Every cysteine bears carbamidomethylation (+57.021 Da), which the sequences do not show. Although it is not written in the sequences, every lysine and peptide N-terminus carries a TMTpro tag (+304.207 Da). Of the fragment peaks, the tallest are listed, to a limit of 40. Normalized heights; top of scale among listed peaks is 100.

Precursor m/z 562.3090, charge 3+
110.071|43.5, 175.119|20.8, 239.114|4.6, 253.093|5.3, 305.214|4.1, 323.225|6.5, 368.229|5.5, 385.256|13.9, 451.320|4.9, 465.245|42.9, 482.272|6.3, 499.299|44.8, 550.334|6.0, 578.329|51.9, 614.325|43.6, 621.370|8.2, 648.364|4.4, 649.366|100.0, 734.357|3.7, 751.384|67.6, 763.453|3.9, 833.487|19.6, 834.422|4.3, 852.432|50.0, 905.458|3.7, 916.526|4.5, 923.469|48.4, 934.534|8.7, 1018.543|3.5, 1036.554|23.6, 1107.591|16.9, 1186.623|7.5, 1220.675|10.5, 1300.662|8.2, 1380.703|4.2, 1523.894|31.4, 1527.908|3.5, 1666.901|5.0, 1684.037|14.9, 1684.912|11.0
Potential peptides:
* CLALATHDNPLR 99%
Elemental formula: C66[13C]7H122N20[15N]2O21S
Calculated mass: 1683.9051 Da
Intensity explained: 90%
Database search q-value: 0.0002
Order not fixed by the main ion series: P10-L11
Peaks accounted for:
- y1+, 175.119
- y3+, 385.256
- y4+, 499.299
- y5+, 614.325
- y6+, 751.384
- y7+, 852.432
- y8+, 923.469
- y9+, 1036.554
- y10+, 1107.591
- y11+, 1220.675
- b1+, 465.245
- b2+, 578.329
- b3+, 649.366
- b5+, 833.487
- b6+, 934.534
- b8+, 1186.623
- b9+, 1300.662
- y3-NH3+, 368.229
- y4-NH3+, 482.272
- y6-NH3+, 734.357
- y7-H2O+, 834.422
- y8-H2O+, 905.458
- y9-H2O+, 1018.543
- b6-H2O+, 916.526
- a2+, 550.334
- a3+, 621.370
- precursor+, 1684.912
- internal TH, 239.114
- internal HD, 253.093
- immonium H, 110.071
- cleaved tag, 305.214

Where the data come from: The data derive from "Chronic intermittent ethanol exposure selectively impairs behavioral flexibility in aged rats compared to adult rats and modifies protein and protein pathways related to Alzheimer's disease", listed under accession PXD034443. The sample comes from Rattus norvegicus. Recorded for this sample: material: hippocampus; time: young adult (8 weeks old at start); tmt mix: ethanol gavage and water gavage rats; fraction: 6. Enzymatic digestion was performed using trypsin. The experiment used Q Exactive HF as its mass spectrometer.